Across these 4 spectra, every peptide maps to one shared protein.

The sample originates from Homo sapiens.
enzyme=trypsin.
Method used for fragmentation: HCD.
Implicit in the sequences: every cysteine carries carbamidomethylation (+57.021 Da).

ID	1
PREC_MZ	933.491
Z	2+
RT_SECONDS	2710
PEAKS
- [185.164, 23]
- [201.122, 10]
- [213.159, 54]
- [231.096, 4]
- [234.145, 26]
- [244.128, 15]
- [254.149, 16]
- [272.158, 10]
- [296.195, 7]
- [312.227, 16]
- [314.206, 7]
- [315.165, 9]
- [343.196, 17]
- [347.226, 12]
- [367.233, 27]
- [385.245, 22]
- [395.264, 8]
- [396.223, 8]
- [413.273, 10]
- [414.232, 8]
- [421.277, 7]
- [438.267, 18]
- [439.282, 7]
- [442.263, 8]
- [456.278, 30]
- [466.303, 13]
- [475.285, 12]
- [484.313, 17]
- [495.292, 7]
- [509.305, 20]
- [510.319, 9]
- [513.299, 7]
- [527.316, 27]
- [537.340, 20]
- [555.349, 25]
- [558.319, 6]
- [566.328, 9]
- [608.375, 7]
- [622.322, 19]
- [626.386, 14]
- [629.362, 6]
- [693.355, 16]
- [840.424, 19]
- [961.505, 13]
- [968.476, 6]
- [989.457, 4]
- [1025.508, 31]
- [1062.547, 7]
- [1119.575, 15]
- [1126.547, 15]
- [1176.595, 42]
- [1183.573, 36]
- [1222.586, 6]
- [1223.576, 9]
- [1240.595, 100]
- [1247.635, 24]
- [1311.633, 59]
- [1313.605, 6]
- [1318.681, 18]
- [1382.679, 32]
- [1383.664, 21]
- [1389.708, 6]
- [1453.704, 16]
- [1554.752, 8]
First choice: VLVTAAAGGTGQFAM(+15.99)QLSK 99%
Assignments:
| m/z | ion |
|---|---|
| 234.145 | y(2)+ |
| 347.226 | y(3)+ |
| 475.285 | y(4)+ |
| 622.322 | y(5)+ |
| 693.355 | y(6)+ |
| 840.424 | y(7)+ |
| 968.476 | y(8)+ |
| 1025.508 | y(9)+ |
| 1126.547 | y(10)+ |
| 1183.573 | y(11)+ |
| 1240.595 | y(12)+ |
| 1311.633 | y(13)+ |
| 1382.679 | y(14)+ |
| 1453.704 | y(15)+ |
| 1554.752 | y(16)+ |
| 213.159 | b(2)+ |
| 312.227 | b(3)+ |
| 413.273 | b(4)+ |
| 484.313 | b(5)+ |
| 555.349 | b(6)+ |
| 626.386 | b(7)+ |
| 558.319 | y(5)-CH4SO+ |
| 629.362 | y(6)-CH4SO+ |
| 961.505 | y(9)-CH4SO+ |
| 1062.547 | y(10)-CH4SO+ |
| 1119.575 | y(11)-CH4SO+ |
| 1176.595 | y(12)-CH4SO+ |
| 1222.586 | y(12)-H2O+ |
| 1223.576 | y(12)-NH3+ |
| 1247.635 | y(13)-CH4SO+ |
| 1389.708 | y(15)-CH4SO+ |
| 395.264 | b(4)-H2O+ |
| 466.303 | b(5)-H2O+ |
| 537.340 | b(6)-H2O+ |
| 608.375 | b(7)-H2O+ |
| 185.164 | a(2)+ |
| 201.122 | VT internal |
| 244.128 | TAA internal |
| 254.149 | VTA-H2O internal |
| 272.158 | VTA internal |
| 296.195 | LVT-H2O internal |
| 314.206 | LVT internal |
| 315.165 | TAAA internal |
| 343.196 | VTAA internal |
| 385.245 | LVTA internal |

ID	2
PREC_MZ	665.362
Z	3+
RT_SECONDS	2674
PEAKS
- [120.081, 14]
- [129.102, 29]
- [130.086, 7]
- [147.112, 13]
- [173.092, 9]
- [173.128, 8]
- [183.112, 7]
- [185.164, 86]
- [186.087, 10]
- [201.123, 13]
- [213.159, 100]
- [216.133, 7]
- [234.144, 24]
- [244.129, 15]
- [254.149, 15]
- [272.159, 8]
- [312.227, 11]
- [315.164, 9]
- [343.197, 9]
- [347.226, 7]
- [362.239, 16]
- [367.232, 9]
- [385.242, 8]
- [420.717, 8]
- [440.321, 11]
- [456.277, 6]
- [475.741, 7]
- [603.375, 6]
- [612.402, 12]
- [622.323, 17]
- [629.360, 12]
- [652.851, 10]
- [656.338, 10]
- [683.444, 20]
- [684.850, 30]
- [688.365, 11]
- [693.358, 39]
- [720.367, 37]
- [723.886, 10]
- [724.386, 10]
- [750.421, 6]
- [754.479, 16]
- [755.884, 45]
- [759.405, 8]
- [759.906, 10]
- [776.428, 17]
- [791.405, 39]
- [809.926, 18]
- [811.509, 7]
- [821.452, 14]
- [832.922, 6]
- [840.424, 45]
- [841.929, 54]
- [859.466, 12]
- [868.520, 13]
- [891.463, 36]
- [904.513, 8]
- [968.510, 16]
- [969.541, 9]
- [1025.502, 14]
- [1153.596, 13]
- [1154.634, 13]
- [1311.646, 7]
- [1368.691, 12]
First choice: VLVTAAAGGTGQFAM(+15.99)QLSKK 98%
Assignments:
| m/z | ion |
|---|---|
| 147.112 | y(1)+ |
| 362.239 | y(3)+ |
| 603.375 | y(5)+ |
| 750.421 | y(6)+ |
| 821.452 | y(7)+ |
| 1153.596 | y(10)+ |
| 656.338 | y(12)++ |
| 1368.691 | y(13)+ |
| 684.850 | y(13)++ |
| 720.367 | y(14)++ |
| 755.884 | y(15)++ |
| 791.405 | y(16)++ |
| 841.929 | y(17)++ |
| 891.463 | y(18)++ |
| 213.159 | b(2)+ |
| 312.227 | b(3)+ |
| 129.102 | y(1)-H2O+ |
| 130.086 | y(1)-NH3+ |
| 652.851 | y(13)-CH4SO++ |
| 688.365 | y(14)-CH4SO++ |
| 723.886 | y(15)-CH4SO++ |
| 759.405 | y(16)-CH4SO++ |
| 809.926 | y(17)-CH4SO++ |
| 832.922 | y(17)-H2O++ |
| 859.466 | y(18)-CH4SO++ |
| 185.164 | a(2)+ |
| 173.092 | TA internal |
| 173.128 | VT-CO internal |
| 183.112 | VT-H2O internal |
| 186.087 | GQ internal |
| 201.123 | VT internal |
| 216.133 | SK internal |
| 244.129 | TAA internal |
| 254.149 | VTA-H2O internal |
| 272.159 | VTA internal |
| 315.164 | TAAA internal |
| 343.197 | VTAA internal |
| 385.242 | LVTA internal |
| 120.081 | F immonium |
| 724.386 | y(15)-CH4SO++ isotope |
| 759.906 | y(16)-CH4SO++ isotope |

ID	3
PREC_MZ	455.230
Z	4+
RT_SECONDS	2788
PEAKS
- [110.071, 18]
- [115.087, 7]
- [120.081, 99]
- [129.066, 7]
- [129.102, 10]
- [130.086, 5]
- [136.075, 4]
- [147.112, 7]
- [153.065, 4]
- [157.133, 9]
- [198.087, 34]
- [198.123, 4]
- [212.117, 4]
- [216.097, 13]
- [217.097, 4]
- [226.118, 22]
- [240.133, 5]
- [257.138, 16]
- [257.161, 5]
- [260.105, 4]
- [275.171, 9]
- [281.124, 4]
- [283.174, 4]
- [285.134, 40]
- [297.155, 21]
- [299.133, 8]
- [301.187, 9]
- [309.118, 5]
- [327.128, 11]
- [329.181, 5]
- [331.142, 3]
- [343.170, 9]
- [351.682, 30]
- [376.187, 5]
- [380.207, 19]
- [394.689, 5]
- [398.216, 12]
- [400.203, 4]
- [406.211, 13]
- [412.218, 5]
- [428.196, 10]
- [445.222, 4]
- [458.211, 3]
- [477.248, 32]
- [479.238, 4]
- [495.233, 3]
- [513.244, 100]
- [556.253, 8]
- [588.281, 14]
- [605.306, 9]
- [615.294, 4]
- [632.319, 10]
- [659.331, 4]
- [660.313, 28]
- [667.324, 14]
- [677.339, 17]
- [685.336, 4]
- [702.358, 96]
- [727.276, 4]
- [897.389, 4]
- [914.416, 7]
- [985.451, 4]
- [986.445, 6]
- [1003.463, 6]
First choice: HFLDFQGSAIPQAMQK 99%
Assignments:
| m/z | ion |
|---|---|
| 147.112 | y(1)+ |
| 275.171 | y(2)+ |
| 406.211 | y(3)+ |
| 477.248 | y(4)+ |
| 605.306 | y(5)+ |
| 702.358 | y(6)+ |
| 351.682 | y(6)++ |
| 285.134 | b(2)+ |
| 398.216 | b(3)+ |
| 513.244 | b(4)+ |
| 660.313 | b(5)+ |
| 394.689 | b(6)++ |
| 1003.463 | b(9)+ |
| 129.102 | y(1)-H2O+ |
| 130.086 | y(1)-NH3+ |
| 257.161 | y(2)-H2O+ |
| 588.281 | y(5)-NH3+ |
| 685.336 | y(6)-NH3+ |
| 343.170 | y(6)-NH3++ |
| 380.207 | b(3)-H2O+ |
| 495.233 | b(4)-H2O+ |
| 914.416 | b(8)-H2O+ |
| 985.451 | b(9)-H2O+ |
| 257.138 | a(2)+ |
| 632.319 | a(5)+ |
| 198.087 | GSA-H2O internal |
| 198.123 | PQ-CO internal |
| 216.097 | GSA internal |
| 226.118 | PQ internal |
| 260.105 | MQ internal |
| 297.155 | PQA internal |
| 329.181 | GSAI internal |
| 331.142 | QAM internal |
| 376.187 | FLD internal |
| 428.196 | PQAM internal |
| 556.253 | PQAMQ internal |
| 110.071 | H immonium |
| 120.081 | F immonium |

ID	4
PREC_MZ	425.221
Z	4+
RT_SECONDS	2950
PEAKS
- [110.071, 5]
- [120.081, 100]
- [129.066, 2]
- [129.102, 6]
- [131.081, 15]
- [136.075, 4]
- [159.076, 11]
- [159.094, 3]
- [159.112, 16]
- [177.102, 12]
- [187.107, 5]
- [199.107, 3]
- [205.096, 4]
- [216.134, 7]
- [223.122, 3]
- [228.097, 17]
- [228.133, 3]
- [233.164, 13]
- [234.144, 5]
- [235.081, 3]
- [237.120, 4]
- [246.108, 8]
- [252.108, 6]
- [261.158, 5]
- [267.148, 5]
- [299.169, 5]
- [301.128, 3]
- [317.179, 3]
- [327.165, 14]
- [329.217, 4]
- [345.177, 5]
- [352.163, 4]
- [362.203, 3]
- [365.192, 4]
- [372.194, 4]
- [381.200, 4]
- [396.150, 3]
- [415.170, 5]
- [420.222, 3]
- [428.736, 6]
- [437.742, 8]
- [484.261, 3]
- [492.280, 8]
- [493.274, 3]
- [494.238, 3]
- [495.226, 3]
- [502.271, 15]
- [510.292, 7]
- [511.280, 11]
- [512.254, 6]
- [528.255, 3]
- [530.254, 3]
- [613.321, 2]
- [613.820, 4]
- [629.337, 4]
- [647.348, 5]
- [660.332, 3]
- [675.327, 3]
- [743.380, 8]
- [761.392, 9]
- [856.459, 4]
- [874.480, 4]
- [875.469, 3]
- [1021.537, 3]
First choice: SASVQGFFLNHYLSK 99%
Assignments:
| m/z | ion |
|---|---|
| 234.144 | y(2)+ |
| 510.292 | y(4)+ |
| 647.348 | y(5)+ |
| 761.392 | y(6)+ |
| 381.200 | y(6)++ |
| 874.480 | y(7)+ |
| 437.742 | y(7)++ |
| 1021.537 | y(8)+ |
| 511.280 | y(8)++ |
| 613.321 | y(10)++ |
| 159.076 | b(2)+ |
| 246.108 | b(3)+ |
| 345.177 | b(4)+ |
| 530.254 | b(6)+ |
| 129.102 | y(1)-H2O+ |
| 216.134 | y(2)-H2O+ |
| 329.217 | y(3)-H2O+ |
| 492.280 | y(4)-H2O+ |
| 629.337 | y(5)-H2O+ |
| 743.380 | y(6)-H2O+ |
| 372.194 | y(6)-H2O++ |
| 856.459 | y(7)-H2O+ |
| 428.736 | y(7)-H2O++ |
| 502.271 | y(8)-H2O++ |
| 228.097 | b(3)-H2O+ |
| 327.165 | b(4)-H2O+ |
| 131.081 | a(2)+ |
| 317.179 | a(4)+ |
| 159.112 | SV-CO internal |
| 177.102 | GF-CO internal |
| 187.107 | SV internal |
| 205.096 | GF internal |
| 228.133 | VQ internal |
| 233.164 | FL-CO internal |
| 252.108 | NH internal |
| 261.158 | FL internal |
| 301.128 | HY internal |
| 352.163 | GFF internal |
| 365.192 | LNH internal |
| 415.170 | NHY internal |
| 528.255 | LNHY internal |
| 110.071 | H immonium |
| 120.081 | F immonium |
| 136.075 | Y immonium |

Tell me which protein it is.
Prostaglandin reductase 3 (PTGR3, Q8N4Q0).

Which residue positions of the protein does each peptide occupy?
HFLDFQGSAIPQAMQK (20-35), VLVTAAAGGTGQFAMQLSK (176-194), VLVTAAAGGTGQFAMQLSKK (176-195), SASVQGFFLNHYLSK (297-311).

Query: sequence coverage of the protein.
The peptides cover 51 of the 377 residues, i.e. 14%.